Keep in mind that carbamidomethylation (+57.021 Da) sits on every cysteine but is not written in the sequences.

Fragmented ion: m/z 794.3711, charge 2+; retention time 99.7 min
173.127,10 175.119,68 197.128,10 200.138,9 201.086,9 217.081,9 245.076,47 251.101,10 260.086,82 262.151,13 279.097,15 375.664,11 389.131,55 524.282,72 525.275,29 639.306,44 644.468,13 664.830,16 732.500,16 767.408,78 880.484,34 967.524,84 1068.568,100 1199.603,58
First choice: SGDEMTSLKDYVSR, confident, 99%
Modifications: none
Elemental formula: C65H106N18O26S
Monoisotopic mass: 1586.7246 Da
Intensity explained: 88%
Bonds covered: 10 of 13
Observed mass: 1586.728 Da
Ion assignments:
175.119 y1
217.081 internal-DE-CO
245.076 internal-DE
251.101 internal-DY-CO
260.086 b3
262.151 y2
279.097 internal-DY
389.131 b4
524.282 y4
639.306 y5
664.830 y11++
767.408 y6
880.484 y7
967.524 y8
1068.568 y9
1199.603 y10

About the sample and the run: Enzymatic digestion was performed using trypsin. MS used: Orbitrap Fusion.